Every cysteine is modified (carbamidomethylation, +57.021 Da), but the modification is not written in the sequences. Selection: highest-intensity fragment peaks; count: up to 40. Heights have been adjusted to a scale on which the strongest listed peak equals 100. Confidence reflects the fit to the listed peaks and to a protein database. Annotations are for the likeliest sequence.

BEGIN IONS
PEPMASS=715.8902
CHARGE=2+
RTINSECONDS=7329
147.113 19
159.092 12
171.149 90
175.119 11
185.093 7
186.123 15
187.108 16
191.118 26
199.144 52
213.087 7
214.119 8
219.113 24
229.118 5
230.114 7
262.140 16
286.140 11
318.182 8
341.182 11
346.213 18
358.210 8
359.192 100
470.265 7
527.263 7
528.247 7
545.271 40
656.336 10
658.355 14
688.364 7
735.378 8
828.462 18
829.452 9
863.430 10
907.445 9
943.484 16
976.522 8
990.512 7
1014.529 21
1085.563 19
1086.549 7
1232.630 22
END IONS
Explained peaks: 147.113: y1; 262.140: y2; 359.192: y3; 545.271: y4; 658.355: y5; 828.462: y7; 943.484: y8; 1014.529: y9; 1085.563: y10; 1232.630: y11; 199.144: b2; 346.213: b3; 341.182: y3-H2O; 527.263: y4-H2O; 528.247: y4-NH3; 171.149: a2; 185.093: internal PD-CO; 191.118: internal FA-CO; 213.087: internal PD; 219.113: internal FA; 286.140: internal DGI; 318.182: internal VFA; 159.092: immonium W
Rank 1: VVFAADGILWPDK
ID confidence: confident
Mods: none
Chemical formula: C69H103N15O18
Calculated mass: 1429.7606 Da
Intensity explained: 79%
Backbone bonds with an ion: 10 of 12
Neutral mass: 1429.766 Da

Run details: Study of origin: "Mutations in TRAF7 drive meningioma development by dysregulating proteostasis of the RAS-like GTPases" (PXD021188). Species: Homo sapiens. Conditions of this sample: material: primary meningeal cells; extract: tryptic digest, total proteome. The peptides result from digestion with trypsin. Data acquired on Q Exactive HF.